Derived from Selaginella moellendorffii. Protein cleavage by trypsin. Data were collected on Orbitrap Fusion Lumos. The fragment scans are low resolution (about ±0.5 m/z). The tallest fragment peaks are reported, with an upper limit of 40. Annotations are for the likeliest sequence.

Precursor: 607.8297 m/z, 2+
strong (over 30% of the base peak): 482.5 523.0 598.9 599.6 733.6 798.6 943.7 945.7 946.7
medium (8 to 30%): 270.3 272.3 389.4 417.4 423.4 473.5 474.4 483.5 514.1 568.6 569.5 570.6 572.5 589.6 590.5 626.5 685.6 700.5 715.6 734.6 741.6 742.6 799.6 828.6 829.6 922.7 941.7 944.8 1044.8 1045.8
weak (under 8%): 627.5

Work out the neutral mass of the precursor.
That works out to 1213.645 Da: (m/z − 1.00728) × 2.

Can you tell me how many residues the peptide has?
Its length is 12 residues.

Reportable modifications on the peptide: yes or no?
Modifications to report: none.

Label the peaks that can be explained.
270.3,b3
272.3,y2
389.4,a4
417.4,b4
473.5,y9(2+)
474.4,b5
482.5,y4
483.5,y4+i
523.0,y10(2+)
569.5,y5
570.6,y5+i
572.5,y11(2+)
589.6,b6
598.9,precursor-H2O(2+)
626.5,y6
627.5,y6+i
715.6,b8-H2O
733.6,b8
734.6,b8+i
741.6,y7
742.6,y7+i
798.6,y8
799.6,y8+i
943.7,b10
944.8,b10+i
945.7,y9
946.7,y9+i
1044.8,y10
1045.8,y10+i

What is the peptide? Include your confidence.
AVVFGDGSPLPR (prob. 0.99)

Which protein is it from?
TauD/TfdA-like domain-containing protein (SELMODRAFT_131940, D8RCF9), residues 264 to 275.

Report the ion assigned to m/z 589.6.
Identity of m/z 589.6: b6 - the first 6 residues (AVVFGD), charge 1+.

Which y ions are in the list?
y2, y4, y5, y6, y7, y8, y9, y10 and y11.

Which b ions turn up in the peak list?
b3, b4, b5, b6, b8 and b10.